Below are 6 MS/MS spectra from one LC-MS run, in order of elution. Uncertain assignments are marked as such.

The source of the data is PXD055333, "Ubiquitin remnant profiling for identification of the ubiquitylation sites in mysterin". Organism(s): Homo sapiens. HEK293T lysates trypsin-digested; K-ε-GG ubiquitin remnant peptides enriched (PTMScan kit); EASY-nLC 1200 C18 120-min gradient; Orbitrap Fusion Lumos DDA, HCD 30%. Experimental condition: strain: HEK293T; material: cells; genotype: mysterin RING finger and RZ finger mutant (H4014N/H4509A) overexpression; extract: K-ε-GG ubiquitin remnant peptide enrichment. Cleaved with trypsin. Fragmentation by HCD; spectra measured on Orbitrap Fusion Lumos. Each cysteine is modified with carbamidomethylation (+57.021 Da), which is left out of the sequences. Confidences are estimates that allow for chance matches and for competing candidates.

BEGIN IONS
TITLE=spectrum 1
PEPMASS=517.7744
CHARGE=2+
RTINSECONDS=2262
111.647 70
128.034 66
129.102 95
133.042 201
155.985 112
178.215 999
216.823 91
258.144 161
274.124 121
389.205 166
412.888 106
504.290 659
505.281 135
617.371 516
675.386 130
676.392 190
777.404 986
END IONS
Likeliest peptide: SGLCLSK[GG]R (probable)
Explained peaks: 777.404 [y5]; 504.290 [y3]; 617.371 [y4]; 133.042 [Imm-C(cam)]; 389.205 [y5^2]; 258.144 [b3]; 274.124 [internal-LC]

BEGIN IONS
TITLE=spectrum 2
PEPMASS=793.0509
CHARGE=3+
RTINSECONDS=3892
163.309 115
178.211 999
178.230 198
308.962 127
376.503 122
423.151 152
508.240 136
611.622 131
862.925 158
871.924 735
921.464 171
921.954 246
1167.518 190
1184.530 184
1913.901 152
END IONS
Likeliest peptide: YGSDIVPFSKVDEEQMK[GG]YK (possible) / YGSDIVPFSKVDEEQMKYK[GG] (unlikely)
The peaks do not settle the modification site.
Explained peaks, taking the likeliest candidate: 871.924 [y13^2]; 1167.518 [y8-NH3]; 1184.530 [y8]; 921.464 [y14^2]; 862.925 [y13-H2O^2]; 423.151 [b4]

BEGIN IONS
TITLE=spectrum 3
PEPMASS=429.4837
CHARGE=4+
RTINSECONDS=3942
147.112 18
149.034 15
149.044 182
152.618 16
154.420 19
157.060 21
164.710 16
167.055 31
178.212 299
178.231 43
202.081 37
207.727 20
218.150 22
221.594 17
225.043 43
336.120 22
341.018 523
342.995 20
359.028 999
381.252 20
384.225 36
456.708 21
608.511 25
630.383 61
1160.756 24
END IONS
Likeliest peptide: SNLDK[GG]LYHGLELAK (probable)
Explained peaks: 630.383 [y6]; 202.081 [b2]; 384.225 [y7^2]; 218.150 [y2]; 147.112 [y1]

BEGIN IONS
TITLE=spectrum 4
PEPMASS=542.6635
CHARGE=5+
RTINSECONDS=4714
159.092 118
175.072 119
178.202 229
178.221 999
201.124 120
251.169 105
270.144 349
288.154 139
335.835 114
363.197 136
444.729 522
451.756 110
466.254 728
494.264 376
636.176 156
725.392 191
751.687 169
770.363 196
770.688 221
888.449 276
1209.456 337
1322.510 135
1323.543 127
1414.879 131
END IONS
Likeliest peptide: SSLLGSGDWHQYYDIVYMKPHGR (probable)
Explained peaks: 466.254 [y4]; 444.729 [y7^2]; 494.264 [y8^2]; 270.144 [b3-H2O]; 888.449 [y7]; 770.363 [y19^3]; 725.392 [y6]; 288.154 [b3]; 363.197 [y6^2]; 201.124 [internal-SL]; 175.072 [b2]; 159.092 [Imm-W]

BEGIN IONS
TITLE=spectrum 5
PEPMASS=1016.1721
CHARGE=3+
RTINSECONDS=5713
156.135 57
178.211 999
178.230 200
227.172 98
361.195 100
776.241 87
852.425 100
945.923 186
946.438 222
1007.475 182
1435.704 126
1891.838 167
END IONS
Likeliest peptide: ILLSVVSMLAEPNDESGANVDASK[GG]MWR (possible)
Explained peaks: 945.923 [y16^2]; 1007.475 [y7]; 361.195 [y2]; 227.172 [b2]

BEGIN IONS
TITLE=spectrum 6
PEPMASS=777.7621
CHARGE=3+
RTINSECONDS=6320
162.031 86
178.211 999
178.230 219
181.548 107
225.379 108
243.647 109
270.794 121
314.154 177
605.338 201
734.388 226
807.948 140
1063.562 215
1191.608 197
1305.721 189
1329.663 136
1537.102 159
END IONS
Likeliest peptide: MSLLQLVEILQSK[GG]EPAYVR (possible)
Explained peaks: 734.388 [y6]; 1063.562 [y8]; 605.338 [y5]; 1191.608 [y9]; 314.154 [b3-H2O]